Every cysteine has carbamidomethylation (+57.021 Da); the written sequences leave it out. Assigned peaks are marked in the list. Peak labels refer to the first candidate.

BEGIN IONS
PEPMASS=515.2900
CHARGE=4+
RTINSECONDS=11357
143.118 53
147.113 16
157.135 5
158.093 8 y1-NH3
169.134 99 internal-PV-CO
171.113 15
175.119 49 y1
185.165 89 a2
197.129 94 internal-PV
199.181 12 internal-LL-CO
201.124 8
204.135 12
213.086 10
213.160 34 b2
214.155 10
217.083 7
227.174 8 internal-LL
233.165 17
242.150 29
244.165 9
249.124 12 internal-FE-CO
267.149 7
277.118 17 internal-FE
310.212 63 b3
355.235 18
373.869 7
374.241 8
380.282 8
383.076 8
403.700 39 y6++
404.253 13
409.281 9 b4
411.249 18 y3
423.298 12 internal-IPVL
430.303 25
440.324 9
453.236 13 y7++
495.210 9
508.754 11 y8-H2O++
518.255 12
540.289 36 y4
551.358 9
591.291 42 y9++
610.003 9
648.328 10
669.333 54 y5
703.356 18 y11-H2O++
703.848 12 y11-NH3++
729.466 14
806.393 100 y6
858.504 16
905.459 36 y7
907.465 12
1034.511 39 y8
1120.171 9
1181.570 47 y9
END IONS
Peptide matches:
#1 VIPVLLQ(+0.98)LFEVHEEHVR (probable, 90%)
#2 VIPVLLQLFEVHEEHVR at M+1 (outside chance, 10%)
A deamidated peptide is hard to tell from a heavier isotope of the unmodified one.
PTMs: deamidation on Q7 | Molecular formula: C96H152N24O26 | Theoretical neutral mass: 2057.1310 Da | Intensity explained: 71% | Bonds covered: 11 of 16 | Taxon: Homo sapiens

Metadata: organism=Homo sapiens. Protease for the digest: trypsin. The experiment used HCD for fragmentation.